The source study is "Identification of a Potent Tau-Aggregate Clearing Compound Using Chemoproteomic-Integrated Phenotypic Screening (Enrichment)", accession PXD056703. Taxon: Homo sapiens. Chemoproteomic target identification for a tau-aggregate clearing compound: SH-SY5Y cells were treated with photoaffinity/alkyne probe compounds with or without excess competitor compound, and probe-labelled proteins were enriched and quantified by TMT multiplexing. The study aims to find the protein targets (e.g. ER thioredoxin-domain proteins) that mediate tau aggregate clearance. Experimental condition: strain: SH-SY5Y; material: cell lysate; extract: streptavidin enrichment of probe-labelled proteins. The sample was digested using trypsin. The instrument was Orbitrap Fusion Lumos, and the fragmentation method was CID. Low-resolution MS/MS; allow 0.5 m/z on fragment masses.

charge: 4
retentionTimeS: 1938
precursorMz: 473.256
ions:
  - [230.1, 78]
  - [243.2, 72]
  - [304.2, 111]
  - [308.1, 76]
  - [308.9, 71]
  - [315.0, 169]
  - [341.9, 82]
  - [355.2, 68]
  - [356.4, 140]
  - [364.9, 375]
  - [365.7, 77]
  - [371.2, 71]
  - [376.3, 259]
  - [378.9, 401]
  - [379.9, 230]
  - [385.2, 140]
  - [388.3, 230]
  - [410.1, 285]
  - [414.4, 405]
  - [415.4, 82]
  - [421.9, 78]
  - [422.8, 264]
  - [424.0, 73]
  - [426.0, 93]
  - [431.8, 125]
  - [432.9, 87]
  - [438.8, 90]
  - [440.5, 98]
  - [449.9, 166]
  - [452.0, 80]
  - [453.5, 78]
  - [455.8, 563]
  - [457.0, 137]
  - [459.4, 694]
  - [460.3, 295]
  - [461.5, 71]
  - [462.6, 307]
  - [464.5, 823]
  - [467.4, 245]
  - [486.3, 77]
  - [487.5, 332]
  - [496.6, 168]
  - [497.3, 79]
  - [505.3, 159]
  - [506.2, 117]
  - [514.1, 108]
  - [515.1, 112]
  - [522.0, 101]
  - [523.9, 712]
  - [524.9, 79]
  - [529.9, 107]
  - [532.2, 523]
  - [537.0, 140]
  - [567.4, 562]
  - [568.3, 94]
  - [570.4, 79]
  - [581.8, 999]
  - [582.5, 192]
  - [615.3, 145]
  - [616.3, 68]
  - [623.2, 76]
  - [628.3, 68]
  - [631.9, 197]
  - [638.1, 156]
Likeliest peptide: FRPLNESEVNRGDK[+229.1629]
Probability: 99%
Modifications: a TMT 6/10/11-plex tag on K14
Molecular formula: C78[13C]4H133N24[15N]O26
Backbone bonds with an ion: 8 of 13
Source protein: Kinesin-1 heavy chain (KIF5B, P33176)
Protein positions: 15-28
Species: Homo sapiens
Fragment annotation: y1 +K[+229.1629] (376.3); y7++ (523.9); y8++ +S (567.4); y8+++ (378.9); y9++ +E (631.9); y13+++ (581.8); b2 +FR (304.2); b5 +PLN (628.3); b7++ +ES (422.8); b8++ +E (487.5); b9++ +V (537.0)